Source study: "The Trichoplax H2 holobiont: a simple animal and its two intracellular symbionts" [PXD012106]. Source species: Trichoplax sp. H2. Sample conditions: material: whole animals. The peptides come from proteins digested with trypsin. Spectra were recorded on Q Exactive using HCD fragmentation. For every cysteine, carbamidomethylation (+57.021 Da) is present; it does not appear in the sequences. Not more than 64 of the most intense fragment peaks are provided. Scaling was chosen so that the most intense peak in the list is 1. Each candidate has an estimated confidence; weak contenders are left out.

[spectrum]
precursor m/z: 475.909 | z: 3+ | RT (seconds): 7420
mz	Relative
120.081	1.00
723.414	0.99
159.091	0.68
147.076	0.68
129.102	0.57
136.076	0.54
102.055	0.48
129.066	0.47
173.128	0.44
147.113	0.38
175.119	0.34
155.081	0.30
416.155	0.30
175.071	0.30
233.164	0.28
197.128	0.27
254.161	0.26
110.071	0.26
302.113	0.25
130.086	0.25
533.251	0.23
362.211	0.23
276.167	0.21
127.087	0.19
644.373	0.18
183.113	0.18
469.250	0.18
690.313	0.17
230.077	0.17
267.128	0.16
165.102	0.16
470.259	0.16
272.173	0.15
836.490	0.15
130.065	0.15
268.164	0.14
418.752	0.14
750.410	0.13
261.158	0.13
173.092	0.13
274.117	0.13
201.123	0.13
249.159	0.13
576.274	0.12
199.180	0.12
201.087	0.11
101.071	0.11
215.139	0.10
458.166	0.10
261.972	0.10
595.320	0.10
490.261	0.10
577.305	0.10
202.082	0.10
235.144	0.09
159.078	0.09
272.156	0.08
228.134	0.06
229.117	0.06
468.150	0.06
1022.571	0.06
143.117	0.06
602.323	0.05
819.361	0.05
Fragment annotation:
147.113 → y1 +K
470.259 → y4 +PPE
723.414 → y6 +PR
362.211 → y6^2
836.490 → y7 +I
418.752 → y7^2
1022.571 → y8 +W
175.071 → b2 +SS
129.102 → y1-H2O
130.086 → y1-NH3
147.076 → a2
416.155 → NDW internal
577.305 → PRPPE internal
102.055 → immonium E
159.091 → immonium W
Top candidate: SSNDWIPRPPEK (confidence 99%)
Modified residues: none | Formula: C63H96N18O20 | Cleavages seen: 6 of 11 | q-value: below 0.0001